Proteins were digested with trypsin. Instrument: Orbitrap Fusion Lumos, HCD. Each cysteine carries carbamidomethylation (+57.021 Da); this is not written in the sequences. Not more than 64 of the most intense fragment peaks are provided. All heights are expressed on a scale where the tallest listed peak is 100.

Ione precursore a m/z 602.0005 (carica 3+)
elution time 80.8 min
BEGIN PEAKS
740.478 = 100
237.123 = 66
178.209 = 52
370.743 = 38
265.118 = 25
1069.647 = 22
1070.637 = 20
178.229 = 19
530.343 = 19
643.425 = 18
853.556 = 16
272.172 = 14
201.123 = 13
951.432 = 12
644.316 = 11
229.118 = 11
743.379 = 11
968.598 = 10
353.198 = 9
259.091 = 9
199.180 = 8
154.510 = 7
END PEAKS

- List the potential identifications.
  TYVEEITDLPIK[GG]LR
Confidence in the match: 99%
Runners-up: none close

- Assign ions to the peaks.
  internal VE-CO	201.123
internal VE	229.118
a2	237.123
internal EE	259.091
b2	265.118
y5 2+	370.743
y3	530.343
y4	643.425
y5	740.478
y6	853.556
b8	951.432
y7	968.598
y8	1069.647

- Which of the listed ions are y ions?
  y3, y4, y5, y6, y7 and y8.

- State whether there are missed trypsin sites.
  No missed cleavages.

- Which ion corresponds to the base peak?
  mz=740.478; ion=y5; description=the last 5 residues (PIKLR), charge 1+